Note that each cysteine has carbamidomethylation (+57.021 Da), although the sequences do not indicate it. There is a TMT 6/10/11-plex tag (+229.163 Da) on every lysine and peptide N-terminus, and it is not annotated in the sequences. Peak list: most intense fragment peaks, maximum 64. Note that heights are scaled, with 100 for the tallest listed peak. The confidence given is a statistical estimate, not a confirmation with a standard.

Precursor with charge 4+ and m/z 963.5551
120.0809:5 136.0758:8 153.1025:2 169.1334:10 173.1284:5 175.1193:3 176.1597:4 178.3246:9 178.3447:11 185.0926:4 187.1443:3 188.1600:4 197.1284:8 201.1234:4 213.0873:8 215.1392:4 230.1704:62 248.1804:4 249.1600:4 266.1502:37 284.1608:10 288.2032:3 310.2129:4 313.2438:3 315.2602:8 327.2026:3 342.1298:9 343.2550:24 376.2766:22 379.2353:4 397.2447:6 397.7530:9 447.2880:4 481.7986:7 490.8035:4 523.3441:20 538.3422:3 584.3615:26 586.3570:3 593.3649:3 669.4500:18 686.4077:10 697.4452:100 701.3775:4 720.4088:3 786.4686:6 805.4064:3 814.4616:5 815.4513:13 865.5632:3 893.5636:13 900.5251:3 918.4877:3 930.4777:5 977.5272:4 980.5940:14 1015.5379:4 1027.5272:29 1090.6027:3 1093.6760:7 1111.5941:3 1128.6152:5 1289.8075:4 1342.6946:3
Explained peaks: 120.0809 imm. F | 136.0758 imm. Y | 169.1334 int PV-CO | 173.1284 int SL-CO | 185.0926 int PS | 187.1443 int LT-CO | 197.1284 int PV | 201.1234 int SL | 213.0873 int PD | 215.1392 int LT | 230.1704 whole tag | 266.1502 int PVS-H2O | 284.1608 int PVS | 310.2129 int LPV | 315.2602 a1 | 342.1298 int PDE | 343.2550 b1 | 376.2766 y1 | 397.2447 int LPVS | 523.3441 y2 | 584.3615 b4 | 669.4500 a5 | 686.4077 y3 | 697.4452 b5 | 701.3775 int DNNK | 815.4513 y4 | 893.5636 b7 | 930.4777 y5 | 980.5940 b8 | 1027.5272 y6 | 1093.6760 b9 | 1289.8075 b11-H2O
Peptide: LPSGLPVSLLTLYLDNNKISNIPDEYFK [high]
Elemental formula: C171[13C]12H291N36[15N]3O50 | Error: +4.5 ppm | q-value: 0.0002 | Protein: Lumican (LUM, P51884) | Location: 199-226 | Species: Homo sapiens | Precursor neutral mass: 3850.191 Da | Stretches of unproven order: P2-G4, P6-V7, L10-I22

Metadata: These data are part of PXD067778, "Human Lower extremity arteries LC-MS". Sample species: Homo sapiens. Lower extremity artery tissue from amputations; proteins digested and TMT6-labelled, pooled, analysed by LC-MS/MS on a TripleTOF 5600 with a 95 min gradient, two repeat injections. Recorded for this sample: material: lower extremity artery. The proteins underwent trypsin digestion. Fragment spectra were generated by HCD and measured on TripleTOF 5600.